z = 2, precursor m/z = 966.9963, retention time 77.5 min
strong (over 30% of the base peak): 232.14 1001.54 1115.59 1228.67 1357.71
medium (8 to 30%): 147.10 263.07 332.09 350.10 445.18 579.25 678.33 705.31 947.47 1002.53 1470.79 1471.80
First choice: DM[Oxidation]SLLEINPLIVMTN[Deamidated]GR
Reliability: 0.99
Formula: C82H141N21O28S2
Theoretical neutral mass: 1931.9696 Da
Taxon: Brucella abortus
Neutral mass: 1931.978 Da
Stretches of unproven order: D1-M2, P9-I11, M13-N15, G16-R17
Fragment assignments: y2 (232.14) | b2 (263.07) | b3-H2O (332.09) | b3 (350.10) | b4-H2O (445.18) | y5 (579.25) | y6 (678.33) | b6 (705.31) | y9 (1001.54) | y10 (1115.59) | y11 (1228.67) | y12 (1357.71) | y13 (1470.79) | y13 iso1 (1471.80)

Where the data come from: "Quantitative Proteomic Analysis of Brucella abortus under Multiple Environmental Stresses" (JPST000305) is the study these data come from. Organism of origin: Brucella abortus. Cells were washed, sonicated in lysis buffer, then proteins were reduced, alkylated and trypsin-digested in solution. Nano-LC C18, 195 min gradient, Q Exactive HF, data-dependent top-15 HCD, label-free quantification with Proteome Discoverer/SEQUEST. Sample conditions: strain: 104-M; material: cells. Protein cleavage by trypsin.